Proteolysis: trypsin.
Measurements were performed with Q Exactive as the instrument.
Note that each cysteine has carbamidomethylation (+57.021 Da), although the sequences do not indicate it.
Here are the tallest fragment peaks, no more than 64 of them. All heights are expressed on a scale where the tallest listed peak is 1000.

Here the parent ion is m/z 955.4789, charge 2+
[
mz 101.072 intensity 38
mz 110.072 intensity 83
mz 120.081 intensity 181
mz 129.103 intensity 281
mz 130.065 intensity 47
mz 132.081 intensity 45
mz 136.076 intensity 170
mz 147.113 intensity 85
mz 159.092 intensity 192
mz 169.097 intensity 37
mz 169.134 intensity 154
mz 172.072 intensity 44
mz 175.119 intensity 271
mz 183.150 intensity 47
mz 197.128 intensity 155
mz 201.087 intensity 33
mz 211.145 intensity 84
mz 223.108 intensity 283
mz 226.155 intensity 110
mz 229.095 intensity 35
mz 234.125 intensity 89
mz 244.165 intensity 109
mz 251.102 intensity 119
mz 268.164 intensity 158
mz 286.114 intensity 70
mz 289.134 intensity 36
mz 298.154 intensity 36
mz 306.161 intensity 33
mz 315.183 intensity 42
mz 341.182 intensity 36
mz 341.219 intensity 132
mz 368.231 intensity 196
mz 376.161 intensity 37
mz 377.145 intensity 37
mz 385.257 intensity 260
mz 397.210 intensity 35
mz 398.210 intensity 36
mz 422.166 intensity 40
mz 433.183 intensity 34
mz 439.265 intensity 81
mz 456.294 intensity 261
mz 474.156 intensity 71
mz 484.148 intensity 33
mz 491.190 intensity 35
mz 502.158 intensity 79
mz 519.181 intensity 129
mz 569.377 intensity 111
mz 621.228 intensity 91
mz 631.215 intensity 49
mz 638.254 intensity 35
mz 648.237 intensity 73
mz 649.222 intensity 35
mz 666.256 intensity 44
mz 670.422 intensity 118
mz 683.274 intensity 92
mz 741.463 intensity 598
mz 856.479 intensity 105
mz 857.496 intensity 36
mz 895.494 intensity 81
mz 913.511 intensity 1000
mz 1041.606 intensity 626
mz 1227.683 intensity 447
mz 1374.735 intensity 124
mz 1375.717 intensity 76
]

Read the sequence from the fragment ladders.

The precursor, m/z 955.4789 with charge state 2+, has neutral mass 1908.943 Da.

Reading from the C-terminal end, the y series starts at water plus a proton (19.018):
y1 175.119: +156.101 = R
y3 385.257: +210.138 = a gap, perhaps L/I + P
y4 456.294: +71.037 = A
y5 569.377: +113.083 = L/I
y6 670.422: +101.045 = T
y7 741.463: +71.041 = A
y8 856.479: +115.016 = D
y9 913.511: +57.032 = G
y10 1041.606: +128.095 = K
y11 1227.683: +186.077 = W
y12 1374.735: +147.052 = F
Final y -> MH+: 535.22 = an unresolved gap

b series from the N-terminal end, starting value H+ (1.007):
b2 251.102: +250.095 = a gap, perhaps S + Y
b4 422.166: +171.064 = a gap, perhaps G + N
b6 683.274: +261.108 = a gap, perhaps F + N

Across the two ladders, b 422.166 to the complement of y 1374.735: 114.06 = N

That gives {250.095}{171.064}NFWKGDATLA{210.138}R; these steps do not settle the rest. Leu and Ile weigh the same, so both are written L.

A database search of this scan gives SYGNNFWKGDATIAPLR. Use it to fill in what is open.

The gap of 250.095 is SY, calculated 250.095.
The gap of 171.064 is GN, calculated 171.064.
The gap of 210.138 is PL, calculated 210.137.
The peptide's calculated mass is 1908.948 Da.

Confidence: secure, 99%
Interpreted peaks: {"y1": 175.119, "y3": 385.257, "y4": 456.294, "y5": 569.377, "y6": 670.422, "y7": 741.463, "y8": 856.479, "y9": 913.511, "y10": 1041.606, "y11": 1227.683, "y12": 1374.735, "b2": 251.102, "b4": 422.166, "b6": 683.274, "y3-NH3": 368.231, "y4-NH3": 439.265, "y9-H2O": 895.494, "b5-NH3": 519.181, "b6-NH3": 666.256, "a2": 223.108, "AP internal": 169.097, "GN internal": 172.072, "PL-CO internal": 183.150, "PL internal": 211.145, "NN internal": 229.095, "GNN internal": 286.114, "WK internal": 315.183, "NNF internal": 376.161, "GNNF internal": 433.183, "immonium F": 120.081, "immonium Y": 136.076, "immonium W": 159.092}